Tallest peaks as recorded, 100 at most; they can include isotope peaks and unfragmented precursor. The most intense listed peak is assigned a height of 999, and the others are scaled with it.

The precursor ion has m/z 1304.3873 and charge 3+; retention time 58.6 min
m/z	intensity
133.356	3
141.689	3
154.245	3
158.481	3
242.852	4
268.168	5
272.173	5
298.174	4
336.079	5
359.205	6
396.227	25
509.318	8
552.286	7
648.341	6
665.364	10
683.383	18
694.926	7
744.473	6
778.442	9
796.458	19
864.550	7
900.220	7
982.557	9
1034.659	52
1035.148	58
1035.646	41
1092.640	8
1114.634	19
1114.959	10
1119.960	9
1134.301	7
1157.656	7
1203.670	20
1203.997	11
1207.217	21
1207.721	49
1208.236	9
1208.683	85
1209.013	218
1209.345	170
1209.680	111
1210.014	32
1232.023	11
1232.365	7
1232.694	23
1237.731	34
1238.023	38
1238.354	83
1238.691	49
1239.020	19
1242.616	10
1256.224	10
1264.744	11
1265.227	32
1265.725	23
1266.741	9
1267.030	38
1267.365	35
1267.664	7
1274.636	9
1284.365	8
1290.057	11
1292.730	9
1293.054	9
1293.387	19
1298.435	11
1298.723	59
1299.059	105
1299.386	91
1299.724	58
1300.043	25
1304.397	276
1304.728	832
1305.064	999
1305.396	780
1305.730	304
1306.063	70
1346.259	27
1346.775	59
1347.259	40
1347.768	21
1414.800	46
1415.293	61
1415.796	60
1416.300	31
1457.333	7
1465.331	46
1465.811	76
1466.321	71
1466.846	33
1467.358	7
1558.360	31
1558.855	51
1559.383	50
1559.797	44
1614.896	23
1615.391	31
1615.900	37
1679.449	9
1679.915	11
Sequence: ISSPGLQLWTHYDVMDNLLIQVTGKKRVVLFSPR
Confidence in the match: 90%
Lower-ranked matches: none close
PTMs: none
Chemical formula: C179H288N48O48S
Monoisotopic mass: 3910.1291 Da
Precursor mass error: +2.8 ppm
Matched intensity: 74%
Protein match: tRNA wybutosine-synthesizing protein 5 (TYW5, A2RUC4)
Residues: 150-183
Precursor neutral mass: 3910.140 Da
Order not shown by the fragments: I1-S3, P4-Q7, M15-D16, N17-L19, I20-F31, P33-R34
Identified fragments: 268.168 = int PGL, 272.173 = y2, 359.205 = y3, 396.227 = int PGLQ, 665.364 = b7-H2O, 683.383 = b7, 778.442 = b8-H2O, 796.458 = b8, 864.550 = y15²⁺, 982.557 = b9, 1034.659 = y18²⁺, 1157.656 = y20²⁺, 1207.217 = y21²⁺, 1207.721 = y21²⁺+i, 1208.683 = y31³⁺, 1209.013 = y31³⁺+i, 1209.345 = y31³⁺+2i, 1209.680 = y31³⁺+3i, 1256.224 = y22-NH3²⁺, 1264.744 = y22²⁺, 1298.723 = p-NH3³⁺, 1299.059 = p-NH3³⁺+i, 1299.386 = p-NH3³⁺+2i, 1299.724 = p-NH3³⁺+3i, 1304.397 = p³⁺, 1304.728 = p³⁺+i, 1305.064 = p³⁺+2i, 1305.396 = p³⁺+3i, 1346.259 = y23²⁺, 1414.800 = y24²⁺, 1415.293 = y24²⁺+i, 1415.796 = y24²⁺+2i, 1416.300 = y24²⁺+3i, 1465.331 = y25²⁺, 1558.360 = y26²⁺, 1558.855 = y26²⁺+i, 1614.896 = y27²⁺, 1615.391 = y27²⁺+i, 1615.900 = y27²⁺+2i

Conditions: Origin (species): Homo sapiens. Peptides were produced with trypsin as the protease. Precursors were fragmented using HCD.